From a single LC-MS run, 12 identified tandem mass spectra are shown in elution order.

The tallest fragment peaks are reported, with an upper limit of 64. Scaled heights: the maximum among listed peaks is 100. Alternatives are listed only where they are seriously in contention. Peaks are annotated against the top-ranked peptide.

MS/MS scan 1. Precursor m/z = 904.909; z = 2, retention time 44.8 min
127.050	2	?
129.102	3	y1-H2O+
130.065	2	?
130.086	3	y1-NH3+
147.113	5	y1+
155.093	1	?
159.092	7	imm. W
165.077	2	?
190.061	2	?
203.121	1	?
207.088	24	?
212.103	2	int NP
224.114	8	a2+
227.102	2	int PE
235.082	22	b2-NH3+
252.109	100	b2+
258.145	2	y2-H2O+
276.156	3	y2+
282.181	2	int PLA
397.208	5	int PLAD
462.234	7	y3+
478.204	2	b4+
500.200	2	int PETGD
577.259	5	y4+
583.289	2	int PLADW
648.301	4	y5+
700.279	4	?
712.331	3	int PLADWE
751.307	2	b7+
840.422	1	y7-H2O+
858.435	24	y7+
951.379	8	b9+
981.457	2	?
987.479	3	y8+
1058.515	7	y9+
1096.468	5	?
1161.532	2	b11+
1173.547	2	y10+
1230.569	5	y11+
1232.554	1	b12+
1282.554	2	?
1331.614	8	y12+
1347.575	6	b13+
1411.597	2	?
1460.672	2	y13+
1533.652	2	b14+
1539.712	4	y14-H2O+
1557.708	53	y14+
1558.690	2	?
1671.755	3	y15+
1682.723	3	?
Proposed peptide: HNPETGDAEPLADWEK
Estimated probability: 0.99
Calculated monoisotopic mass: 1807.8013 Da
Share of listed intensity explained: 85%
Protein: 30S ribosomal protein S2 (rpsB, A0ACD4B1K3)
Order taken from the database: P10-L11

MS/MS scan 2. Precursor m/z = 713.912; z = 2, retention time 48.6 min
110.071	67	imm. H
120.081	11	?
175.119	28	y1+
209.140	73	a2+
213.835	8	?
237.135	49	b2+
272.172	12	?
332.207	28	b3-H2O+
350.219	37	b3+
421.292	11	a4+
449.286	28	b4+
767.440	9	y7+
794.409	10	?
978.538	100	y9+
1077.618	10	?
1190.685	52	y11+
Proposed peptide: HVLVPNPIAPVDR
Estimated probability: 0.85
Other candidates: something else (0.15)
Calculated monoisotopic mass: 1425.8092 Da
Share of listed intensity explained: 90%
Order taken from the database: H1-V2, P5-N6, P7-D12

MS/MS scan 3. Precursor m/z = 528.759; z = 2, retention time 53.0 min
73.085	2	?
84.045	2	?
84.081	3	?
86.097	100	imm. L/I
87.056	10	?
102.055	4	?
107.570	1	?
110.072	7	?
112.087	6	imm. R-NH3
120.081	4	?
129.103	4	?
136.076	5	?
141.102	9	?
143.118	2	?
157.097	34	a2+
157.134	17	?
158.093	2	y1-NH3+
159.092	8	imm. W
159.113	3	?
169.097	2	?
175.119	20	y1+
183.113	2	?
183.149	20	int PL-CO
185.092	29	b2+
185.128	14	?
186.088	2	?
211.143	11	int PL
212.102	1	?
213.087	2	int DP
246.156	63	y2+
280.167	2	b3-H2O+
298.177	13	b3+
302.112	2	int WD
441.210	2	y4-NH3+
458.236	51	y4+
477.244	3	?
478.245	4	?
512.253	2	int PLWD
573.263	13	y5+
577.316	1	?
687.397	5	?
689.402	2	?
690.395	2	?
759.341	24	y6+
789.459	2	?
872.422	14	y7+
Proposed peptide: SPLWDPDAR
Estimated probability: 0.99
Calculated monoisotopic mass: 1055.5036 Da
Share of listed intensity explained: 79%
Order taken from the database: S1-P2, P6-D7

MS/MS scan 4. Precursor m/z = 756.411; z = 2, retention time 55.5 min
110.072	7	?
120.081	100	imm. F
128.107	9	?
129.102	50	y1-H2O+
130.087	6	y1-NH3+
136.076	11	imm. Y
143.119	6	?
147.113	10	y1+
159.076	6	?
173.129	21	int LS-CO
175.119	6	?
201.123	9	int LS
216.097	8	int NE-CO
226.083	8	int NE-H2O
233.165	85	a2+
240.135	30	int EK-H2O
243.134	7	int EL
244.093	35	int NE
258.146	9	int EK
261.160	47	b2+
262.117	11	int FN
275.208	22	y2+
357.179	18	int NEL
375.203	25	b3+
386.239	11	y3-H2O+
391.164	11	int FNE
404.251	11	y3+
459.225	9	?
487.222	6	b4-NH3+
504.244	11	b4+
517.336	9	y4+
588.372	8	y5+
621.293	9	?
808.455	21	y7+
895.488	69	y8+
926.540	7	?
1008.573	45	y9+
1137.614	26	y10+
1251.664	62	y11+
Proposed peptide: LFNELSGYAIEKK
Estimated probability: 0.99
Calculated monoisotopic mass: 1510.8031 Da
Share of listed intensity explained: 93%
Order taken from the database: L1-F2, G7-Y8

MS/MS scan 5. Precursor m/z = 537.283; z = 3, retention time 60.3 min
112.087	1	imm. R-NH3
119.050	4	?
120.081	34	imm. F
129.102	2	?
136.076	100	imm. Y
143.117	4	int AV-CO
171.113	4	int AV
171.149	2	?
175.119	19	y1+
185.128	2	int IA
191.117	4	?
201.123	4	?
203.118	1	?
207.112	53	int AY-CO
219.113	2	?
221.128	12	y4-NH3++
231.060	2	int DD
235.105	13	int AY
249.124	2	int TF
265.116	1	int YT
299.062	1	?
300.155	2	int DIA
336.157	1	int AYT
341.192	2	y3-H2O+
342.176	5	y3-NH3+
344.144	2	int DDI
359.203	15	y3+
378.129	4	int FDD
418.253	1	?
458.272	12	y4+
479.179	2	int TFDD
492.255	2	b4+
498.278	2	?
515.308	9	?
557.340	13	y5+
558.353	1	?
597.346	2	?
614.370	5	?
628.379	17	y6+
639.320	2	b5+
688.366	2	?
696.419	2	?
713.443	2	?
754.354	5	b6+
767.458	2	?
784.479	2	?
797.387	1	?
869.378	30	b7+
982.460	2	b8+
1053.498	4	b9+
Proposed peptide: RAYTFDDIAVVPSR
Estimated probability: 0.99
Calculated monoisotopic mass: 1608.8260 Da
Share of listed intensity explained: 87%
Order taken from the database: R1-T4, P12-S13

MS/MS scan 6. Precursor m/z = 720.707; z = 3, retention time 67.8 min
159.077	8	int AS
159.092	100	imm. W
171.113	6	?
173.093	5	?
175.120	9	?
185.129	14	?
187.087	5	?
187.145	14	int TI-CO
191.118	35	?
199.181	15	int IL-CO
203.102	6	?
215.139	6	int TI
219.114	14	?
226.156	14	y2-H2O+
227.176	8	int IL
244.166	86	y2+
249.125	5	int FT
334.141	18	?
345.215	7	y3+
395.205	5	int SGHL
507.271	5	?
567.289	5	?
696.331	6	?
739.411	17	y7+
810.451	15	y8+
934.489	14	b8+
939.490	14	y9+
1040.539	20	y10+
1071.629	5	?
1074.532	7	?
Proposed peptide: KFTILDSEWTEASGHLTPK
Estimated probability: 0.90
Calculated monoisotopic mass: 2159.0899 Da
Share of listed intensity explained: 71%
Order taken from the database: K1-E8, S13-L16, P18-K19

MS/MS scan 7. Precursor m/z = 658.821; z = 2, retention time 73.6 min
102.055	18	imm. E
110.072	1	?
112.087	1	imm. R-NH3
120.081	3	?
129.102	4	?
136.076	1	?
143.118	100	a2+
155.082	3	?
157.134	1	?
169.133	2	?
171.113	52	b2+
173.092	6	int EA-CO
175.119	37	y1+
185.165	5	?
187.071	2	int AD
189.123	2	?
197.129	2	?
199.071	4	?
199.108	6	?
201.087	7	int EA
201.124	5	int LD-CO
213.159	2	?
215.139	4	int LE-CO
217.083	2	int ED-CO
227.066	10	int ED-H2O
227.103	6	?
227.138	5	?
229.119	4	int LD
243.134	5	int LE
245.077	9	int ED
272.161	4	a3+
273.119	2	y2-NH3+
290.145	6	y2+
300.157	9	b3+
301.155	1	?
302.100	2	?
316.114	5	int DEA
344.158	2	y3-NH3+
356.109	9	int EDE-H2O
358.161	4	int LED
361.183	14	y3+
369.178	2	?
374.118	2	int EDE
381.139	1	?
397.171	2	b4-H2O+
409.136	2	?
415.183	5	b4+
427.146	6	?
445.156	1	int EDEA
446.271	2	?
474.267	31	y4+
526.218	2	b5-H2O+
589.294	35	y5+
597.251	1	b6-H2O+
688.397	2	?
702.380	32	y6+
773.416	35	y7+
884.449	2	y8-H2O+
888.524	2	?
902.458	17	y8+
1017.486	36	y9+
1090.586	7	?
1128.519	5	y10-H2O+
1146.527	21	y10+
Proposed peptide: GLEDEALDLADR
Estimated probability: 0.99
Calculated monoisotopic mass: 1315.6256 Da
Share of listed intensity explained: 88%
Order taken from the database: G1-L2

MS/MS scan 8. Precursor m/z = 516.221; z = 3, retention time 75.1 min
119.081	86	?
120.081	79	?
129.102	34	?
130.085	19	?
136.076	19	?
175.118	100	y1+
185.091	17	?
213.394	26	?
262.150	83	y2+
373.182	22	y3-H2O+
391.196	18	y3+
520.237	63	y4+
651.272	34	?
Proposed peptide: AADEPEDAIDEESR
Estimated probability: 0.90
Calculated monoisotopic mass: 1545.6431 Da
Share of listed intensity explained: 48%
Protein: Sodium:proton antiporter (NS220_13125, A0A147EUP5)
Order taken from the database: A1-D10

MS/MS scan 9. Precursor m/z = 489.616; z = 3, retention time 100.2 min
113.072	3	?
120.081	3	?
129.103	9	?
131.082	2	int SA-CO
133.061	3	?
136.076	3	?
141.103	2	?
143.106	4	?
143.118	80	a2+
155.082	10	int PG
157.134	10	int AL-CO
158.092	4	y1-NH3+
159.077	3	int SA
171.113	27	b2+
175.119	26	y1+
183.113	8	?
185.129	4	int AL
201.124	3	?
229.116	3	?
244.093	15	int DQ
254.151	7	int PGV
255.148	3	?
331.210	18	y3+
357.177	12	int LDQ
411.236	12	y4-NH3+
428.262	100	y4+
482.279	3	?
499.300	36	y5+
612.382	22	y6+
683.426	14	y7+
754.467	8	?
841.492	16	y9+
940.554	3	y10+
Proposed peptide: GILDQVSAALAPGVR
Estimated probability: 0.99
Calculated monoisotopic mass: 1465.8253 Da
Share of listed intensity explained: 89%
Order taken from the database: G1-I2, L3-Q5, S7-A8, G13-V14

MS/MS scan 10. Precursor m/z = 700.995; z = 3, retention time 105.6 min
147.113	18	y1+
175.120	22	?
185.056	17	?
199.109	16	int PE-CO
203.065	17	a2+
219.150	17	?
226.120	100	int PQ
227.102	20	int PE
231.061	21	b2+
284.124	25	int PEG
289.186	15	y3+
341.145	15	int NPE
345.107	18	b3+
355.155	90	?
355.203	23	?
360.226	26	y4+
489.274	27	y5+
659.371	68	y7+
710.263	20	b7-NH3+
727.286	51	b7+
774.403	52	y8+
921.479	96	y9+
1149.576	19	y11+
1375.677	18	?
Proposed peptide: DDNPEGVPQEVFDGIEAAAK
Estimated probability: 0.99
Calculated monoisotopic mass: 2099.9647 Da
Share of listed intensity explained: 77%
Order taken from the database: P4-V7, P8-Q9, E10-V11, G14-I15

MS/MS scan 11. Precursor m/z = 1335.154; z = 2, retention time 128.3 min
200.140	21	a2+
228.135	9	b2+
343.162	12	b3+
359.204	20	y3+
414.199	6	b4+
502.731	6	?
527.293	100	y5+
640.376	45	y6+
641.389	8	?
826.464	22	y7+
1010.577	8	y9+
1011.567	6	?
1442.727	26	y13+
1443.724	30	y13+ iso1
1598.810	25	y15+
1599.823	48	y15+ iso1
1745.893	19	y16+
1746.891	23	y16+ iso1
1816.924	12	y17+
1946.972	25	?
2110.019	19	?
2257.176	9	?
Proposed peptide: NIDAFYEAFGVTESDALWLPAPSR
Estimated probability: 0.99
Calculated monoisotopic mass: 2668.2809 Da
Share of listed intensity explained: 85%
Order taken from the database: N1-I2, F5-E7, G10-V11, T12-D15, A16-L17, P20-A21, P22-R24

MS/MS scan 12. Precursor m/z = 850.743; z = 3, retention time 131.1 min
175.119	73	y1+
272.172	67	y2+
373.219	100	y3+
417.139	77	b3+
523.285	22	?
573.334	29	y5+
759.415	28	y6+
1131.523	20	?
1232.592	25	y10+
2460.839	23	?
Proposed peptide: DDWFTPSALATLTDQEWTVTPR
Estimated probability: 0.90
Calculated monoisotopic mass: 2549.2074 Da
Share of listed intensity explained: 86%
Order taken from the database: D1-W3, F4-L12, T13-E16, T18-V19

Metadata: The origin of the sample is Microbacterium sp. Sample conditions: strain: HG3. Digested with trypsin. Spectrometer: Q Exactive HF.